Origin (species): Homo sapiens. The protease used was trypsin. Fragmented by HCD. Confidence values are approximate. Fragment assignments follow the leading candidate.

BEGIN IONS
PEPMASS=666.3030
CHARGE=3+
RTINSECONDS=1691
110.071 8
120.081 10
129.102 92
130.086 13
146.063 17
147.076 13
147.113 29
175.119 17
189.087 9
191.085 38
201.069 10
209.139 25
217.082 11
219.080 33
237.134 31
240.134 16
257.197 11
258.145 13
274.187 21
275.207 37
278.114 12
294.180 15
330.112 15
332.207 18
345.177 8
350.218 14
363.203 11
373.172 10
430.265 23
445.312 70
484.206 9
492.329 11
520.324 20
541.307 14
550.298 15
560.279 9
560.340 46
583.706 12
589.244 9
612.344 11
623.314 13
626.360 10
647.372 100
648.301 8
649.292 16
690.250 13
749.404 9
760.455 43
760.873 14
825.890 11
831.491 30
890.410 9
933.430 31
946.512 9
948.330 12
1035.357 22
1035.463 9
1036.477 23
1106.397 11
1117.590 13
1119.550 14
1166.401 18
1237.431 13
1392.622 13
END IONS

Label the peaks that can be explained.
647.37: y6
129.10: y1-H2O
445.31: y4
560.34: y5
760.46: y7
191.09: a2
275.21: y2
219.08: b2
933.43: y18²⁺
831.49: y8
147.11: y1
1166.40: b11
240.13: int EK-H2O
330.11: b3-H2O
760.87: y15²⁺
1117.59: y12
258.15: int EK
130.09: y1-NH3
583.71: b11²⁺
217.08: int SE
257.20: y2-H2O
201.07: b2-H2O
373.17: int EKD
946.51: y9
189.09: int SE-CO

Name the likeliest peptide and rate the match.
{"MSEEKDC(cam)GGGDALSN(deam)GIKK": "firm, 99%"}

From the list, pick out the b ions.
b2 and b11.

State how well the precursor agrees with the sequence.
Theoretical m/z 666.3032; mass error -0.3 ppm.